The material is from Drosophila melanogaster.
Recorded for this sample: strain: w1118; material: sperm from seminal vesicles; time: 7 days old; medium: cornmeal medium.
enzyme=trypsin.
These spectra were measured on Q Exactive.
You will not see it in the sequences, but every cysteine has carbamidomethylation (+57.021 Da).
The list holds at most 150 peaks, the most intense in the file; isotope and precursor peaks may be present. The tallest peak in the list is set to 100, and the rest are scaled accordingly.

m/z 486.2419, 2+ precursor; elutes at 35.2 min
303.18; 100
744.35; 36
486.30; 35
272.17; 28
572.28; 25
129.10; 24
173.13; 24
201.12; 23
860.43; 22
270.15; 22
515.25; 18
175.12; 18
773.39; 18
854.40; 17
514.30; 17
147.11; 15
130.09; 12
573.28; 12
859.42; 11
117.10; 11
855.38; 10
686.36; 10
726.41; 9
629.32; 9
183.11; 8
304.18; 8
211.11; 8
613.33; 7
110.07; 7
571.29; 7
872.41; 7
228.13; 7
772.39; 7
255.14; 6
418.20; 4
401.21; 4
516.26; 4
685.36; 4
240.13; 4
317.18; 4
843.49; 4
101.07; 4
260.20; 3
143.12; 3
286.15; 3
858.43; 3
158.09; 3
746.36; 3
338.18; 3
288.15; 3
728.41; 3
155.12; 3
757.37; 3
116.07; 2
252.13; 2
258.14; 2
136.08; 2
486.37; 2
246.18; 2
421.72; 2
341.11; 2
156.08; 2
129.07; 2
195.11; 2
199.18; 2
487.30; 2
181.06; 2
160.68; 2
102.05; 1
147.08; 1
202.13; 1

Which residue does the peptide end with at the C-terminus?
Arginine, symbol R.

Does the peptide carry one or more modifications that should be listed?
No.

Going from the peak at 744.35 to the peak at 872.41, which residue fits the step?
Observed 128.06, residue mass 128.06, matched to glutamine (Q).

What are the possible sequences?
VQDDLEPR (99%)

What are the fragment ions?
imm(Q) (101.07), imm(E) (102.05), y1-NH3 (158.09), y1 (175.12), b2-NH3 (211.11), b2 (228.13), y2-NH3 (255.14), y2 (272.17), y3 (401.21), y4 (514.30), y5 (629.32), y6 (744.35), y7-H2O (854.40), y7-NH3 (855.38), y7 (872.41)

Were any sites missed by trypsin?
No site was missed.

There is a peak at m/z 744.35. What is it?
The signal at m/z 744.35 corresponds to y6, namely the last 6 residues (DDLEPR), charge 1+.

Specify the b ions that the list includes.
b2.

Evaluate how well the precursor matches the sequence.
Theory gives m/z 486.2433; the error is then -2.8 ppm.